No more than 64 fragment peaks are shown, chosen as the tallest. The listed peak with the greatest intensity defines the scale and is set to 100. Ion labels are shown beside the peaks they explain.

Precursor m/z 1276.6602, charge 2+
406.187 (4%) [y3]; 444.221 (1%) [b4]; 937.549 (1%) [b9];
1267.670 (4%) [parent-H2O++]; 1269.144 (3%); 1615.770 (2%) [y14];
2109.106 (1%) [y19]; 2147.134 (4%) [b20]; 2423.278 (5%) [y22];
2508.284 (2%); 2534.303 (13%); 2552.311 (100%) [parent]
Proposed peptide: EGTRPAIVIPTNEELVIAQDAC[Carbamidomethyl]R
Assignment confidence: about even, 60%

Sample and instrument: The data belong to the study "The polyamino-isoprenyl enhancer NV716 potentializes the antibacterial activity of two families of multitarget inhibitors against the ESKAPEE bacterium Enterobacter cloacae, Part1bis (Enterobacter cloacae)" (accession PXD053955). The biological source of the sample is Enterobacter cloacae. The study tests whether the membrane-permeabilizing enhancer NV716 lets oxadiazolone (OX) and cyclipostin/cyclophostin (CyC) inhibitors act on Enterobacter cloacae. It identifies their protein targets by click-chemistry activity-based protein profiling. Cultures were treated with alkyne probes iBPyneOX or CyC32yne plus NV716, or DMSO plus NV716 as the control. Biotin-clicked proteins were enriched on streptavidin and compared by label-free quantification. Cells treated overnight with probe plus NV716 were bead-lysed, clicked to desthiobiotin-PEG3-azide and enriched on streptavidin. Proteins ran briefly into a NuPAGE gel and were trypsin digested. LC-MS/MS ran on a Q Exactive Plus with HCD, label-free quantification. Conditions of this sample: strain: ATCC 23355; material: cell lysate; extract: streptavidin enrichment of click-labelled proteins. The sample was digested using trypsin. Mass spectrometer used: Q Exactive Plus. Peaks come from MaxQuant's processed lists, in which most multiply charged fragments are given as 1+.